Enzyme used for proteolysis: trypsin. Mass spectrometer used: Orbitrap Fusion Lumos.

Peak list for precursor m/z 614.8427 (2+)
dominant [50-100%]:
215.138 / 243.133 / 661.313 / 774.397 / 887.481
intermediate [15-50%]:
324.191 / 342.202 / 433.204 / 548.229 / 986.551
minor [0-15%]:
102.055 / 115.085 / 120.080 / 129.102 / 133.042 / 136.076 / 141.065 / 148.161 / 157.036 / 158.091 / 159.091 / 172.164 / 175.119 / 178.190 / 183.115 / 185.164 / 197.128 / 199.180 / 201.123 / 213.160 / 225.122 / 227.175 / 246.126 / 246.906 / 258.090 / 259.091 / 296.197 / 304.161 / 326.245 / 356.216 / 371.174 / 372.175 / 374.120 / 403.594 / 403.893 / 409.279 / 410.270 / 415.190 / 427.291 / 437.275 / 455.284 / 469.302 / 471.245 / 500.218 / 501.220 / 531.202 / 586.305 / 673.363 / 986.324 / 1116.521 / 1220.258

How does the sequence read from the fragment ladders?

Precursor (2+) at m/z 614.8427: neutral mass 1227.671 Da.

y ladder from the C-terminus, baseline water + proton = 19.018:
y1 175.119: +156.101 = R
y2 304.161: +129.042 = E
y3 433.204: +129.043 = E
y4 548.229: +115.025 = D
y5 661.313: +113.084 = L/I
y6 774.397: +113.084 = L/I
y7 887.481: +113.084 = L/I
y8 986.551: +99.070 = V
Difference between MH+ and the last y ion: 242.13 = a gap that may be E + L/I, or K + N (this step gives no order)

b series read N-terminus first; origin at a proton (1.007):
b2 243.133: +242.126 = a gap that may be E + L/I, or K + N (this step gives no order)
b3 342.202: +99.069 = V
b4 455.284: +113.082 = L/I

The steps fix {242.126}VLLLDEER, where a mass stands for residues that they leave open. L is written for L/I.

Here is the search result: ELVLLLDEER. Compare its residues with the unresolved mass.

242.126: EL, 242.127 by calculation
Peptide mass: 1227.671 Da (calculated).

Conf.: high, 99%
Peak labels:
- a1, 102.055
- y1-NH3, 158.091
- y1, 175.119
- internal LV-CO, 185.164
- internal LL-CO, 199.180
- internal LV, 213.160
- a2, 215.138
- b2-H2O, 225.122
- internal LL, 227.175
- b2, 243.133
- internal EE, 259.091
- y2, 304.161
- b3-H2O, 324.191
- internal LVL, 326.245
- b3, 342.202
- internal DEE, 374.120
- y3-H2O, 415.190
- a4, 427.291
- y3, 433.204
- b4-H2O, 437.275
- b4, 455.284
- internal LLDE, 471.245
- y4-NH3, 531.202
- y4, 548.229
- y5, 661.313
- y6, 774.397
- y7, 887.481
- y8, 986.551